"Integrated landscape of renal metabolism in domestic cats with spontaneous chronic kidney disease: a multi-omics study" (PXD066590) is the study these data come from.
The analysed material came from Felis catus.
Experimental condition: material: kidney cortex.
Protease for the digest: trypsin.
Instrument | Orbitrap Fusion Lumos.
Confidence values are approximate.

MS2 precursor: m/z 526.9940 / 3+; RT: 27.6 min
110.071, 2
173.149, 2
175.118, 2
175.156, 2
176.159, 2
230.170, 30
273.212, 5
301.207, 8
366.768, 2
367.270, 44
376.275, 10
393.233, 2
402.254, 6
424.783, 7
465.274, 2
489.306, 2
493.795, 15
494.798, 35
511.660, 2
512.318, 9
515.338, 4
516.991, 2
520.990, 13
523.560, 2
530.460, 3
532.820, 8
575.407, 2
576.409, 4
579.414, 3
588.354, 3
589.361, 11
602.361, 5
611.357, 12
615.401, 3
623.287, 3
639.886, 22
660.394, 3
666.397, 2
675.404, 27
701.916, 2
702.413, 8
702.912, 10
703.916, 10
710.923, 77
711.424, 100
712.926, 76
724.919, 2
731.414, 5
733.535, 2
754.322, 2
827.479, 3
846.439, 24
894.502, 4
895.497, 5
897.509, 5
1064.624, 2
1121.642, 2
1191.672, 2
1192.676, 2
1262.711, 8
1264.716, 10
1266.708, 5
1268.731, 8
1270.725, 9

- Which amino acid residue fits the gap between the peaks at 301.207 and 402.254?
  Difference 101.047, in line with threonine (T) (residue mass 101.048).

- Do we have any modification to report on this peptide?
  Yes, it has a TMT 6/10/11-plex tag on the N-terminus, a TMT 6/10/11-plex tag on K7 and a TMT 6/10/11-plex tag on K8.

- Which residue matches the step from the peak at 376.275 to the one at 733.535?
  The gap equals 357.260 and corresponds to lysine (K) with a TMT 6/10/11-plex tag, which has a residue mass of 357.258.

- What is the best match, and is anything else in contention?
  [TMT6plex]-ATLSEDK[TMT6plex]K[TMT6plex] - confident

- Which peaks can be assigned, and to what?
  y2^2 (367.27), intact tag (230.17), b6 (846.44), y7^2 (639.89), parent-H2O^3 (520.99), y6^2 (589.36), y1 (376.28), b1 (301.21), y5^2 (532.82), y3^2 (424.78), b2 (402.25), a1 (273.21), b5 (731.41), b3 (515.34), y5 (1064.62), y2 (733.54), y4^2 (489.31)